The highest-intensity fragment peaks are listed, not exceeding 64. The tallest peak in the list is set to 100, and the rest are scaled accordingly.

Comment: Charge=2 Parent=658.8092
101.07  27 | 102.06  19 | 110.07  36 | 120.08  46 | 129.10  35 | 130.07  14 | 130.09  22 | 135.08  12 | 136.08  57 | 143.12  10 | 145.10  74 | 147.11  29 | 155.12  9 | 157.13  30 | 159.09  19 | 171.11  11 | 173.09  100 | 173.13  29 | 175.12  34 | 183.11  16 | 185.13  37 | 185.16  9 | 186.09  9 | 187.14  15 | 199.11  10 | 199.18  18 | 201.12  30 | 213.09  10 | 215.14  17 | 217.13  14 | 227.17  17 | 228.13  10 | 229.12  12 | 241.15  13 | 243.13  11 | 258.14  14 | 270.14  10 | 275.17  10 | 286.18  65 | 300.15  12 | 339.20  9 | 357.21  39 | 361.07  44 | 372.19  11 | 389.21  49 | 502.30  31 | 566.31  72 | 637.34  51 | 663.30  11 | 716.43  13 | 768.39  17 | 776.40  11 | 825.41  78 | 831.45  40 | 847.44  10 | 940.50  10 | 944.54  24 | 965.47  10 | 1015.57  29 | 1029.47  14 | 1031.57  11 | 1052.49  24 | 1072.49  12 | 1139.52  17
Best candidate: ISSGM(+15.99)GMAPFFR
Confidence in the match: confident
Modified residues: oxidation on M5
Calculated monoisotopic mass: 1315.6053 Da
Error: -1.1 ppm
Backbone bonds with an ion: 7 of 11
From protein: Crystallin, beta A1, like 1 (cryba1l1, A0A8M1N5I8)
Protein positions: 14-25
Observed mass: 1315.604 Da
Specificity: one end was not made by the enzyme
Residues whose order the peaks leave open: I1-S2, G4-M5, P9-F11
Peak labels: {"y1": 175.12, "y4": 566.31, "y5": 637.34, "y6": 768.39, "y7": 825.41, "y9": 1029.47, "b2": 201.12, "y9-CH4SO": 965.47, "y10-CH4SO": 1052.49, "b2-H2O": 183.11, "b3-H2O": 270.14, "a2": 173.13, "imm F": 120.08}

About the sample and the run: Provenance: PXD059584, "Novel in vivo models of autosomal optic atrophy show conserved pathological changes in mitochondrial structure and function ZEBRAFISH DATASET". Sample origin: Danio rerio. The sample: material: larval heads. The peptides come from proteins digested with trypsin. Spectra from Q Exactive. Where isotope peaks gave a fragment's charge, it was converted to its singly charged m/z.